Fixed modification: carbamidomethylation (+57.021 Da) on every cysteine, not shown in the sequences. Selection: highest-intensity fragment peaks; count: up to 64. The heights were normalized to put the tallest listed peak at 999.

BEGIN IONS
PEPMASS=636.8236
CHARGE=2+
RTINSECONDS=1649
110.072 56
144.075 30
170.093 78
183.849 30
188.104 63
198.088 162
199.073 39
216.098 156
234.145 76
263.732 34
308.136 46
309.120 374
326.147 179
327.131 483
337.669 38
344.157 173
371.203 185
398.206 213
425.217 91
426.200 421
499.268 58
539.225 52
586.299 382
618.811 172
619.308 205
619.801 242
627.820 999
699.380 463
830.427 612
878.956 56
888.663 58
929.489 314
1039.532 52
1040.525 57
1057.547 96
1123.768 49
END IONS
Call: QSQVMLSQHSK
Estimated confidence: 0.99
PTMs: none | Intensity explained: 75% | Precursor neutral mass: 1271.633 Da
Peaks accounted for: prec-H2O++ at 627.820; y7 at 830.427; b3-NH3 at 327.131; y6 at 699.380; b4-NH3 at 426.200; y5 at 586.299; y8 at 929.489; y3 at 371.203; b3-H2O at 326.147; b3 at 344.157; b2-H2O at 198.088; b2 at 216.098; y9 at 1057.547; b4-H2O at 425.217; y2 at 234.145; a2 at 188.104; y4 at 499.268; y9-NH3 at 1040.525; immonium H at 110.072; y9-H2O at 1039.532; b2-NH3 at 199.073

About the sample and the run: The sample is from Homo sapiens. Fragmentation mode: HCD.